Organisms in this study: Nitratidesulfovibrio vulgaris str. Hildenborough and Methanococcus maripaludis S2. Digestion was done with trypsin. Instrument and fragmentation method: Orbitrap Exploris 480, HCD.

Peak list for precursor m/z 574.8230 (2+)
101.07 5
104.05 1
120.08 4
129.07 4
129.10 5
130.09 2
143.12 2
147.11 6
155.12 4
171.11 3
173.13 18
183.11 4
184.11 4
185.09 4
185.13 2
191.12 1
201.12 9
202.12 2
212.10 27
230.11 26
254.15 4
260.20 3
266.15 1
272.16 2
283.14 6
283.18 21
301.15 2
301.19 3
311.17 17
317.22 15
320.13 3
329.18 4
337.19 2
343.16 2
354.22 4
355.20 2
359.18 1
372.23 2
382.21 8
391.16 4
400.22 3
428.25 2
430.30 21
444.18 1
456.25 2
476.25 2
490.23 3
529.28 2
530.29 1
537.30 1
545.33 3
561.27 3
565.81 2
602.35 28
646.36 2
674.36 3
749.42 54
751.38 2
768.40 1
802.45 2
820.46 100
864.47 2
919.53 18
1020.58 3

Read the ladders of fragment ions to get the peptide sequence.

Precursor at m/z 574.8230 and 2+, hence neutral mass 1147.631 Da.

y series read C-terminus first; origin at water plus a proton (19.018):
y1 147.11: +128.09 = K
y2 260.20: +113.09 = L/I
y3 317.22: +57.02 = G
y4 430.30: +113.08 = L/I
y5 545.33: +115.03 = D
y6 602.35: +57.02 = G
y7 749.42: +147.07 = F
y8 820.46: +71.04 = A
y9 919.53: +99.07 = V
y10 1020.58: +101.05 = T
Mass difference, last y ion to MH+: 128.06 = possibly Q, or A + G (order not shown)

b series from the N-terminal end, starting value H+ (1.007):
b? 129.07: +128.06 = possibly Q, or A + G (order not shown)
b? 230.11: +101.04 = T
b? 329.18: +99.07 = V
b? 400.22: +71.04 = A

Reading, N- to C-terminus: {128.06}TVAFGDLGLK (unresolved stretches are given as masses). Leu and Ile weigh the same, so both are written L.

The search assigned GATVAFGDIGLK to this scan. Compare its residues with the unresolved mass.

GA weighs 128.059, for the gap of 128.06.
The whole peptide comes to 1147.624 Da, against 1147.631 measured.

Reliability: very high, 99%
Fragment ions: 147.11 = y1 +K, 260.20 = y2 +L, 317.22 = y3 +G, 430.30 = y4 +I, 545.33 = y5 +D, 602.35 = y6 +G, 749.42 = y7 +F, 820.46 = y8 +A, 919.53 = y9 +V, 1020.58 = y10 +T, 129.07 = b2 +GA, 230.11 = b3 +T, 329.18 = b4 +V, 400.22 = b5 +A, 129.10 = y1-H2O, 130.09 = y1-NH3, 802.45 = y8-H2O, 537.30 = y11-H2O 2+, 212.10 = b3-H2O, 311.17 = b4-H2O, 382.21 = b5-H2O, 529.28 = b6-H2O, 101.07 = a2, 202.12 = a3, 301.19 = a4, 372.23 = a5, 565.81 = precursor-H2O 2+, 143.12 = internal-VA-CO, 171.11 = internal-VA, 173.13 = internal-TV-CO, 183.11 = internal-TV-H2O, 201.12 = internal-TV, 254.15 = internal-ATV-H2O, 272.16 = internal-ATV, 320.13 = internal-FGD, 343.16 = internal-GDIG, 391.16 = internal-AFGD, 120.08 = immonium F